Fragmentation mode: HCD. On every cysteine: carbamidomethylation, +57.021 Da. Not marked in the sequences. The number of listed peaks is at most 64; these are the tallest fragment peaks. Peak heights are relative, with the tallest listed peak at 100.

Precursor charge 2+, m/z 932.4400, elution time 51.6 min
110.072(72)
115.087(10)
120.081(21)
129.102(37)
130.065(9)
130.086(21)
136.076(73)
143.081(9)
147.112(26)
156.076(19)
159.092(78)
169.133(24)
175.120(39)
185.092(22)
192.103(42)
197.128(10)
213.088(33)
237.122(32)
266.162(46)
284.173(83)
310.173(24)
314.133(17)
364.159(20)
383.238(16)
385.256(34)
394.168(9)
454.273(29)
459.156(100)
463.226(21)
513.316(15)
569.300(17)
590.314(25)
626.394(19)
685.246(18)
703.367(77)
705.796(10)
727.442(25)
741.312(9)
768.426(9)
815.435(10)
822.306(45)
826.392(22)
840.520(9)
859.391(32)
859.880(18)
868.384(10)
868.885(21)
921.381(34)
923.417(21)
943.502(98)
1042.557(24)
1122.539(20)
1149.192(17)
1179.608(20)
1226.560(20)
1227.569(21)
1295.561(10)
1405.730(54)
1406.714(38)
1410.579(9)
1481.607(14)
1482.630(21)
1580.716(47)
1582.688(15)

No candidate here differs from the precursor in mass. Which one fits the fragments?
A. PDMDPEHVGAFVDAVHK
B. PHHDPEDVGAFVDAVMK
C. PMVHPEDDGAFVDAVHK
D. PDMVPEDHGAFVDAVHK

A
b and y ions matched to peaks: 25 for A, 2 for B, 15 for C and 17 for D.

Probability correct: 0.99
Labelled peaks:
m/z 110.072: imm(H)
m/z 120.081: imm(F)
m/z 129.102: y(1)-H2O
m/z 130.086: y(1)-NH3
m/z 147.112: y(1)
m/z 185.092: a(2)
m/z 213.088: b(2)
m/z 266.162: y(2)-H2O
m/z 284.173: y(2)
m/z 364.159: int PEH
m/z 383.238: y(3)
m/z 454.273: y(4)
m/z 459.156: b(4)
m/z 463.226: int PEHV
m/z 569.300: y(5)
m/z 590.314: y(11) 2+
m/z 685.246: b(6)
m/z 703.367: y(13) 2+
m/z 705.796: b(13) 2+
m/z 741.312: b(14) 2+
m/z 815.435: y(7)
m/z 822.306: b(7)
m/z 826.392: y(15) 2+
m/z 859.391: b(16) 2+
m/z 921.381: b(8)
m/z 923.417: precursor-H2O 2+
m/z 943.502: y(9)
m/z 1042.557: y(10)
m/z 1179.608: y(11)
m/z 1295.561: b(12)
m/z 1405.730: y(13)
m/z 1410.579: b(13)
m/z 1481.607: b(14)
m/z 1580.716: b(15)